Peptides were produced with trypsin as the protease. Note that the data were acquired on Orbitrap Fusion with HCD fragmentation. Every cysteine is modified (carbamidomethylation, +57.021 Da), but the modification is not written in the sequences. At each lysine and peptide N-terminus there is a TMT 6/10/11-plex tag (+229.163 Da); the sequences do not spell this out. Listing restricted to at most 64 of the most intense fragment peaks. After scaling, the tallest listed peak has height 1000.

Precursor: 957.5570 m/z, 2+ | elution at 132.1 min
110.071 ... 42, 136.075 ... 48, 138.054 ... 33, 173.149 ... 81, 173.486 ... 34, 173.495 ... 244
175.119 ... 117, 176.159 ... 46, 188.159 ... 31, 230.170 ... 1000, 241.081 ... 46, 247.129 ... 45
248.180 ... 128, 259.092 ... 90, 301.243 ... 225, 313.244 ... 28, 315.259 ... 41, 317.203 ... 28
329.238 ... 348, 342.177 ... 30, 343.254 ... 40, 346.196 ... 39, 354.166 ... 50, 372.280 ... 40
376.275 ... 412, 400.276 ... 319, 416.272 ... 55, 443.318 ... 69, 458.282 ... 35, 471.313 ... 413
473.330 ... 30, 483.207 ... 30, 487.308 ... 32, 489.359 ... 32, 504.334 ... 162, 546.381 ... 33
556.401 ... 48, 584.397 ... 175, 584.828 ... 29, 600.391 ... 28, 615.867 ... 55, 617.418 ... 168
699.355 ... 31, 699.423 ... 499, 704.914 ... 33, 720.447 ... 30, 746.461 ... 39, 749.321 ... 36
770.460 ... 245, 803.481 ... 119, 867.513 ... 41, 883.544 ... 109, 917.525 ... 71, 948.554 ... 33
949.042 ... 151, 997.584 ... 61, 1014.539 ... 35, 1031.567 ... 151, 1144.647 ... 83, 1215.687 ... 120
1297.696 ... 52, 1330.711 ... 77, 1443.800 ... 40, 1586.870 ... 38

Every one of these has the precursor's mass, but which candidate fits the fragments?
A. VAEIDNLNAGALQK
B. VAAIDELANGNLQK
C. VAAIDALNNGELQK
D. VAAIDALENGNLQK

(C)

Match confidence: 99%
Identified fragments: {"376.275": "y1", "504.334": "y2", "617.418": "y3", "746.461": "y4", "803.481": "y5", "917.525": "y6", "1031.567": "y7", "1144.647": "y8", "1215.687": "y9", "1330.711": "y10", "1443.800": "y11", "329.238": "b1", "400.276": "b2", "471.313": "b3", "584.397": "b4", "699.423": "b5", "770.460": "b6", "883.544": "b7", "997.584": "b8", "1297.696": "b11", "487.308": "y2-NH3", "600.391": "y3-NH3", "1014.539": "y7-NH3", "301.243": "a1", "372.280": "a2", "443.318": "a3", "556.401": "a4", "948.554": "precursor-H2O²⁺", "949.042": "precursor-NH3²⁺", "342.177": "int. LNN", "230.170": "cleaved tag"}